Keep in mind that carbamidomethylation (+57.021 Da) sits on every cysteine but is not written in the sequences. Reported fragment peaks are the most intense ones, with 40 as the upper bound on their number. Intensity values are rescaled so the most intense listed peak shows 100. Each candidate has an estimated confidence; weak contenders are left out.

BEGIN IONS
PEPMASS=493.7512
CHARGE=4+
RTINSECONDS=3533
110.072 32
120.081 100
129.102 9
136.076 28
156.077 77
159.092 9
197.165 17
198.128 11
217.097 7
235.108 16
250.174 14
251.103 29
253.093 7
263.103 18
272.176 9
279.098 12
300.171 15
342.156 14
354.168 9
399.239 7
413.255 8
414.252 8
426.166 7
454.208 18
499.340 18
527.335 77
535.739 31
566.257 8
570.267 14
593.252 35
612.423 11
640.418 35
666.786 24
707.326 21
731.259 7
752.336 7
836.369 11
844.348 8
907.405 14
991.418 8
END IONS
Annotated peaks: 156.077 is y_1 +H | 342.156 is y_2 +W | 570.267 is y_4 +DL | 707.326 is y_5 +H | 354.168 is y_5^2+ | 836.369 is y_6 +E | 907.405 is y_7 +A | 454.208 is y_7^2+ | 535.739 is y_8^2+ +Y | 593.252 is y_9^2+ +D | 666.786 is y_10^2+ +F | 414.252 is b_3 +KVW | 527.335 is b_4 +L | 640.418 is b_5 +L | 499.340 is a_4 | 612.423 is a_5 | 235.108 is internal-YA | 251.103 is internal-DY-CO | 253.093 is internal-HD | 263.103 is internal-FD | 272.176 is internal-WL-CO | 279.098 is internal-DY | 300.171 is internal-WL | 399.239 is internal-VWL | 413.255 is internal-WLL | 426.166 is internal-FDY | 110.072 is imm H | 120.081 is imm F | 136.076 is imm Y | 159.092 is imm W
Candidate: KVWLLFDYAEHDLWH (high, 99%)
Formula: C97H130N22O23
Calculated monoisotopic mass: 1970.9679 Da
Error: +3.9 ppm
Order taken from the database: K1-W3, D12-L13

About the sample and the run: The sample was obtained from Homo sapiens. Ions fragmented via HCD.